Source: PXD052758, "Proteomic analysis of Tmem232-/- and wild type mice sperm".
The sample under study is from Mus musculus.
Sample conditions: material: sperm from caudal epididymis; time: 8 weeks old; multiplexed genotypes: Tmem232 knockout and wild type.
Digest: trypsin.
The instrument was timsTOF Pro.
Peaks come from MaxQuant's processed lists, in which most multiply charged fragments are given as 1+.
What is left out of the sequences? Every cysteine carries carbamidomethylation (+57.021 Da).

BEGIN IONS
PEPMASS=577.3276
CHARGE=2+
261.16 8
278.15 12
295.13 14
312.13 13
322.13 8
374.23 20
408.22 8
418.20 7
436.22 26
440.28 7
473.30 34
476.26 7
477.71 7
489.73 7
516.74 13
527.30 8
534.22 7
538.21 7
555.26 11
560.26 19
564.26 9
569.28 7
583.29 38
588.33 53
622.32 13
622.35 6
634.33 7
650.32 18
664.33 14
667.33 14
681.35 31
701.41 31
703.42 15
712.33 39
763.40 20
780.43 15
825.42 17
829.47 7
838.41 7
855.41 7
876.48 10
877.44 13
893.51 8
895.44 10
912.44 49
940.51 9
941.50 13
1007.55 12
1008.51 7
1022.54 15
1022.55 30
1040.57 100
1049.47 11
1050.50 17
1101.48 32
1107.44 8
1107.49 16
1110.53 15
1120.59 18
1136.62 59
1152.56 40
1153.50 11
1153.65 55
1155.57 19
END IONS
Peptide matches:
  IQT[Dehydrated]QIDVINK, 85%
Monoisotopic mass: 1152.6503 Da
Error: -8.3 ppm
Protein: Calcium-transporting ATPase (Atp2b4, E9Q828)
Observed mass: 1152.641 Da
Residues the ladder does not order: Q2-T3
Peak labels: y9 = 1040.57, prec = 1153.65, y5 = 588.33, y4 = 473.30, y6 = 701.41, b6 = 681.35, y9-H2O = 1022.55, b4-NH3 = 436.22, b7-NH3 = 763.40, y3 = 374.23, b7 = 780.43, b6-NH3 = 664.33, b9 = 1007.55, b8-NH3 = 876.48, b8 = 893.51, y2 = 261.16, y7 = 829.47